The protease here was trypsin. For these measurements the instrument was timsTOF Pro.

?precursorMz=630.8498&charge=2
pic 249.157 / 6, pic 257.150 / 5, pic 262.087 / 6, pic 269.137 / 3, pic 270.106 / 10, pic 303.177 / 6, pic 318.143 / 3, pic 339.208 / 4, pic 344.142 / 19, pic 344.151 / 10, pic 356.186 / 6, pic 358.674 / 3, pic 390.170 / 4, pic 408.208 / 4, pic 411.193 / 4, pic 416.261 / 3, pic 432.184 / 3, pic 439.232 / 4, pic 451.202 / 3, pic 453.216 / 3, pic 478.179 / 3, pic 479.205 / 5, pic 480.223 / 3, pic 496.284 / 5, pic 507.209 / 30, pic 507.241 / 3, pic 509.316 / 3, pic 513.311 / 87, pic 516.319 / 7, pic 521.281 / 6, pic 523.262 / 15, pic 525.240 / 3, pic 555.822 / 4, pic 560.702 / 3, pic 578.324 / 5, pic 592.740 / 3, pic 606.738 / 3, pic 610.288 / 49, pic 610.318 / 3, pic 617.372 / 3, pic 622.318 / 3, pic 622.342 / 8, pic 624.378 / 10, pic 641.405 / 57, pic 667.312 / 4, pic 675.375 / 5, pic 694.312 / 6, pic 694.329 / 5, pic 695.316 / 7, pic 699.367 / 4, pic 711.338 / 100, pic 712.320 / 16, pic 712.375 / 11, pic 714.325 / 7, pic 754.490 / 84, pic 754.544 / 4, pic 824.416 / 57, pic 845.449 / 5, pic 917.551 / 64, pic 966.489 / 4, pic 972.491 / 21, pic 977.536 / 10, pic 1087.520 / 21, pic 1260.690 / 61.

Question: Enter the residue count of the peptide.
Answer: The peptide has 10 residues.

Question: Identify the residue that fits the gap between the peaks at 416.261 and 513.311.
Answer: Between the peaks lies a gap of 97.050, matching proline (P), for which the residue mass is 97.053.

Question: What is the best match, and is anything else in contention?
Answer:
* DDLYLKPIQR (0.95)

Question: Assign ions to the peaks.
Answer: y4 (513.311); y6 (754.490); y7 (917.551); prec (1260.690); y5 (641.405); b4 (507.209); b3 (344.142); y5-17 (624.378); prec-17^2+ (622.342); y2 (303.177); y4-17 (496.284); b7 (845.449); y3 (416.261)
Probably mixed in: ATNFLTSGYQR, charge 2, m/z 629.31; its peaks: y4 (523.262); y5 (610.288); y6 (711.338); y7 (824.416)